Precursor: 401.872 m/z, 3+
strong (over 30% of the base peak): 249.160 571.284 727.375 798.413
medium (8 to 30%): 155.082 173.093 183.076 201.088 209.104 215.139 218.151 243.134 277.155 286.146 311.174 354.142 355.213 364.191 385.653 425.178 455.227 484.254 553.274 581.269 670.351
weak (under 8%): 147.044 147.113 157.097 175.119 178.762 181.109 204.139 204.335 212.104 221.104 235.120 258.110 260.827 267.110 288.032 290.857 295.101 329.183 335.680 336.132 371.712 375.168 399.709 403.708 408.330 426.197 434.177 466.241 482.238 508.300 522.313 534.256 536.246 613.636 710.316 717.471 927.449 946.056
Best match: YIEAGVSEHAK
Posterior probability: 0.99
Other possibilities: none found
Elemental formula: C53H82N14O18
What each peak is: 147.113 is y1, 157.097 is internal GV, 173.093 is internal EA-28, 181.109 is internal HA-28, 183.076 is internal EA-18, 201.088 is internal EA, 209.104 is internal HA, 215.139 is internal IE-28, 218.151 is y2, 243.134 is internal IE, 249.160 is a2, 258.110 is internal EAG, 267.110 is internal EH, 277.155 is b2, 286.146 is y5(2+), 335.680 is y6(2+), 336.132 is internal SEH-18, 354.142 is internal SEH, 355.213 is y3, 364.191 is y7(2+), 399.709 is y8(2+), 425.178 is internal SEHA, 455.227 is y9-18(2+), 466.241 is y4-18, 484.254 is y4, 534.256 is b5, 553.274 is y5-18, 571.284 is y5, 670.351 is y6, 727.375 is y7, 798.413 is y8, 927.449 is y9

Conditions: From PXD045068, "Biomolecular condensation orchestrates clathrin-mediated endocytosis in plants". The material is from Arabidopsis thaliana. The study asks how the disordered TPLATE complex subunits AtEH1 and AtEH2 drive biomolecular condensation during clathrin-mediated endocytosis in plants. Proximity labelling with AtEH1 fused to TurboID in Arabidopsis cell suspension cultures identified proximal proteins, compared against a large set of TurboID experiments with unrelated baits. PSB-D Arabidopsis cell suspension cultures expressing AtEH1-linker-TurboID; biotinylated proteins streptavidin-enriched and digested; LC-MS/MS on Q Exactive; Mascot search; enrichment scored against unrelated-bait TurboID datasets. Conditions of this sample: strain: PSB-D; material: cell suspension culture. The enzyme used for digestion was trypsin. Instrument of acquisition: Q Exactive.